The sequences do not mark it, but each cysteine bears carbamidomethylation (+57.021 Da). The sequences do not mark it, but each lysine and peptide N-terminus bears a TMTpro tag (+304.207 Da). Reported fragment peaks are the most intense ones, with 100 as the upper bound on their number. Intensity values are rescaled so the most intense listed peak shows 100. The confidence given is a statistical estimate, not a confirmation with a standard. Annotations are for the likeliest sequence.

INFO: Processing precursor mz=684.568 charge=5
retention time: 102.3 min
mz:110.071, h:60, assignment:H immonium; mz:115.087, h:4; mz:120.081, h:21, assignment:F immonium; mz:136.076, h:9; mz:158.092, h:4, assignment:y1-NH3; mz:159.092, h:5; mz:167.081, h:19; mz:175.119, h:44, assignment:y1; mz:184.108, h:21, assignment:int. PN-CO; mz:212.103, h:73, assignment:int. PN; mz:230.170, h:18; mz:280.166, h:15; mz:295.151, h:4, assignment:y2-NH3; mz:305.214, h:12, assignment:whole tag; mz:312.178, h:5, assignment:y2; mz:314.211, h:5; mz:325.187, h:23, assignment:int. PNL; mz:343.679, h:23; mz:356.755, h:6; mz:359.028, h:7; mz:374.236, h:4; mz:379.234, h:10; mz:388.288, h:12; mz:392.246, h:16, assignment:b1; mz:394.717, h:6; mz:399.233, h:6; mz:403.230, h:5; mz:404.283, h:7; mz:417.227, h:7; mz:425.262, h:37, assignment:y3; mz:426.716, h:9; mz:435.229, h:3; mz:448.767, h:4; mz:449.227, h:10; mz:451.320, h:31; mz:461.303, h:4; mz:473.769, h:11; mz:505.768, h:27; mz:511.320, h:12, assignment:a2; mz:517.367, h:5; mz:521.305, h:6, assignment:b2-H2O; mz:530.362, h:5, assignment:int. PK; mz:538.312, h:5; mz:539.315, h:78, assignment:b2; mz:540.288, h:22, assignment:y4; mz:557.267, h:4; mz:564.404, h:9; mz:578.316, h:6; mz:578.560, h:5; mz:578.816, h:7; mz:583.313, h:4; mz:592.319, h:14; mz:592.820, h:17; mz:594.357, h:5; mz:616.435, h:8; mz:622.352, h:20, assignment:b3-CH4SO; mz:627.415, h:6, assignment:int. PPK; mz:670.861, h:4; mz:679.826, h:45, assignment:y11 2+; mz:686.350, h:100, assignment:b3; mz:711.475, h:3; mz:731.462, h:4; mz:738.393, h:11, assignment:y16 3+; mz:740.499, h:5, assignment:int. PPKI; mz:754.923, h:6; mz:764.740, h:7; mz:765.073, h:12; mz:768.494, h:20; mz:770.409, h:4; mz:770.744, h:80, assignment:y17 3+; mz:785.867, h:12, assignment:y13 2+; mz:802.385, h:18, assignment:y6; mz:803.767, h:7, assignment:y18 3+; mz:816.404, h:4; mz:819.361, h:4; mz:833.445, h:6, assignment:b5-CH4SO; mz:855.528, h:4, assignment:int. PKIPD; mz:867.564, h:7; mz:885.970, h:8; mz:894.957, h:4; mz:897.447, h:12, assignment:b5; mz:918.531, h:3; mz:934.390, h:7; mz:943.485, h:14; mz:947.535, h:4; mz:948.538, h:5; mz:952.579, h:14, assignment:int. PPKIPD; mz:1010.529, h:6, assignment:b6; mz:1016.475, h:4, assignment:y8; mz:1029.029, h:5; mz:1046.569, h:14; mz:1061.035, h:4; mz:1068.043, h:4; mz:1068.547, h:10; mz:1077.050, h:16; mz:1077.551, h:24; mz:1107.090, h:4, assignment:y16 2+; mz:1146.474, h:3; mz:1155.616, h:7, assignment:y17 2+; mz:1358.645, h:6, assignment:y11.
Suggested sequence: SFM[+15.9949]PNLVPPKIPDGERVDFDDIHR (almost certain)
Modifications: oxidation on M3
Calculated monoisotopic mass: 3417.8000 Da
Share of listed intensity explained: 59%
Cleavages seen: 15 of 23
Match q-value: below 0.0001
Precursor neutral mass: 3417.804 Da
Order not shown by the fragments: P4-N5, P9-I11, P12-D13, G14-R16, V17-D18, F19-D20

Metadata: Source species: Homo sapiens. Protein cleavage by trypsin. MS instrument: Orbitrap Exploris 480 | fragmentation: HCD.